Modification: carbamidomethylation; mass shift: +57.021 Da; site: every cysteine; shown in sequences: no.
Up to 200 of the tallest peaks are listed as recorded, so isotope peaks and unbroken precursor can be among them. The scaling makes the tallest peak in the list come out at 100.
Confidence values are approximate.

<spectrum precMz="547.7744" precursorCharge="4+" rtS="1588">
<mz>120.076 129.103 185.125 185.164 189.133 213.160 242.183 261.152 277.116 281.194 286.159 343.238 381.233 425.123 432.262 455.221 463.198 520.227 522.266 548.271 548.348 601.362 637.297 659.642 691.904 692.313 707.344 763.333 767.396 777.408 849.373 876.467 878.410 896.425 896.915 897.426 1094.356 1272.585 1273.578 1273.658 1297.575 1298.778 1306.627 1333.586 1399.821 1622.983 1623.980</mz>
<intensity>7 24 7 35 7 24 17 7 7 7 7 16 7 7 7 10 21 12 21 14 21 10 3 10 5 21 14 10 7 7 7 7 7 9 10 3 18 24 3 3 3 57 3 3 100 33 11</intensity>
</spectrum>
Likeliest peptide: VIPSFMLQGGDFETGKGYGGK
Certainty: 0.90
Modifications: none
Calculated monoisotopic mass: 2187.0670 Da
Explained intensity: 29%
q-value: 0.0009
Precursor neutral mass: 2187.068 Da
Order not fixed by the main ion series: V1-I2, P3-S4, F5-Q8, G9-D11, F12-E13, T14-Y18, G19-K21
Interpreted peaks: 129.103 y1-H2O, 185.164 a2, 213.160 b2, 261.152 y3, 463.198 internal-PSFM, 522.266 y10(2+), 692.313 y14-NH3(2+), 767.396 y8, 896.425 y17(2+), 1272.585 y13, 1273.578 y13 M+1

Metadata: Proteolytic enzyme: trypsin. Acquisition was done on TripleTOF 6600+.